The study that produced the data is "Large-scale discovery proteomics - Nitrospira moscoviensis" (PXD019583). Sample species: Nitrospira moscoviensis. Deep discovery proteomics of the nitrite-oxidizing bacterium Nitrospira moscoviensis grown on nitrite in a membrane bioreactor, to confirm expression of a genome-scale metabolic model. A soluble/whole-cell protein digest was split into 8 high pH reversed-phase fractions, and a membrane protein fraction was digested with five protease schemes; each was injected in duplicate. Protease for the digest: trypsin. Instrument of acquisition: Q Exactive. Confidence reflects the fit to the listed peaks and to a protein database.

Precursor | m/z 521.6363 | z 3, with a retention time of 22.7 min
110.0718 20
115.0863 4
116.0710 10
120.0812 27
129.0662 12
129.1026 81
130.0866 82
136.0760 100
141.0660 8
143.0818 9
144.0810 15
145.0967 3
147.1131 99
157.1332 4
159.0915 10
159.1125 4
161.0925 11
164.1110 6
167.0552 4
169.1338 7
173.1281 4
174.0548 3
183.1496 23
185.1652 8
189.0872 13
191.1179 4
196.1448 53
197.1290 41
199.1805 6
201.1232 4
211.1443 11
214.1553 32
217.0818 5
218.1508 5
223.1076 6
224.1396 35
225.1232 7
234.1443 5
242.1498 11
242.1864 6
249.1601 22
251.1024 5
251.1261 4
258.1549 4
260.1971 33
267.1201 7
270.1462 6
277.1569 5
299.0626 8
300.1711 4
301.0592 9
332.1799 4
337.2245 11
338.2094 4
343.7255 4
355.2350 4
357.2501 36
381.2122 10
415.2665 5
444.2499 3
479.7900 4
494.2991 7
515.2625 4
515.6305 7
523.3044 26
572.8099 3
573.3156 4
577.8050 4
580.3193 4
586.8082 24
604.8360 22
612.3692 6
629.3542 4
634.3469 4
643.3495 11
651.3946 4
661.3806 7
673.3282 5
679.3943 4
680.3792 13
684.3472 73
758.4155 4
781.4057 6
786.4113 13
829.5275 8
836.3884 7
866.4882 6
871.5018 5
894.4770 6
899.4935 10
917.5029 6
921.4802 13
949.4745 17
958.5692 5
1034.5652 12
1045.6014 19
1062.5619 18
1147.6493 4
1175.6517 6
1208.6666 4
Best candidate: QLLYSEAARASILK
Assignment confidence: very high
Alternatives: none close
Molecular formula: C70H119N19O21; Calculated mass: 1561.8828 Da; Share of listed intensity explained: 52%; Backbone bonds with an ion: 7 of 13; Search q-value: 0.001; Order taken from the database: Q1-L2, A7-I12
Labelled peaks:
136.0760  imm(Y)
147.1131  y1+
130.0866  y1-NH3+
129.1026  y1-H2O+
224.1396  b2-H2O+
260.1971  y2+
214.1553  a2+
523.3044  y10++
586.8082  b11-H2O++
249.1601  int LY-CO
604.8360  y11++
1045.6014  y10+
189.0872  int SE-CO
643.3495  b12-H2O++
242.1498  b2+
337.2245  b3-H2O+
143.0818  int AA
829.5275  y8+
661.3806  y12++
225.1232  b2-NH3+
515.6305  precursor-H2O+++
242.1864  y2-H2O+
223.1076  int YS-CO
958.5692  y9+
277.1569  int LY
415.2665  y8++
251.1024  int YS
217.0818  int SE
338.2094  b3-NH3+
355.2350  b3+
479.7900  y9++
1208.6666  y11+
115.0863  int AA-CO
173.1281  int SI-CO
201.1232  int SI